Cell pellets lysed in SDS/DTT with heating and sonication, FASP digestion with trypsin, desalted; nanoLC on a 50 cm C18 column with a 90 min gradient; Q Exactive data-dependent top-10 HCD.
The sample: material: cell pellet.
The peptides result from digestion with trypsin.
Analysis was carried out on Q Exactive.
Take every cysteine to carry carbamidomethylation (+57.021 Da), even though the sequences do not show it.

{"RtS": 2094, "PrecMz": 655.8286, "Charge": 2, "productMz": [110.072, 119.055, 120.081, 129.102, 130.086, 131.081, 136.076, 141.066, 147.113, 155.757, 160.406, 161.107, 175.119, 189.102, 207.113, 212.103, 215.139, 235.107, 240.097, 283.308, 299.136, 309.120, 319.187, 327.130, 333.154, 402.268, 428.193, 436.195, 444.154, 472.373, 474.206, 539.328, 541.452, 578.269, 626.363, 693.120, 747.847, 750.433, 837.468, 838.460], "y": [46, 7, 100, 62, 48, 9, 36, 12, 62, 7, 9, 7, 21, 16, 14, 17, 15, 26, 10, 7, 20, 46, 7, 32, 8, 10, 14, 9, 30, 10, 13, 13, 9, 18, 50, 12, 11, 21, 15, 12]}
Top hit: (pyro)-QGASFSPNHAALK
Confidence in the match: 99%
PTMs: cyclisation to pyroglutamate on the N-terminus
Molecular formula: C58H87N17O18
Calculated monoisotopic mass: 1309.6415 Da
Explained intensity: 64%
Backbone bonds with an ion: 7 of 12
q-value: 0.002
Stretches of unproven order: Q1-A3, P7-N8, A10-L12
Ions assigned:
* 110.07 = immonium H
* 120.08 = immonium F
* 129.10 = y1-H2O
* 130.09 = y1-NH3
* 141.07 = a2
* 147.11 = y1
* 207.11 = SF-CO internal
* 212.10 = a3
* 235.11 = SF internal
* 240.10 = b3
* 299.14 = a4
* 309.12 = b4-H2O
* 327.13 = b4
* 402.27 = y4
* 436.20 = SPNH internal
* 474.21 = b5
* 539.33 = y5
* 750.43 = y7
* 837.47 = y8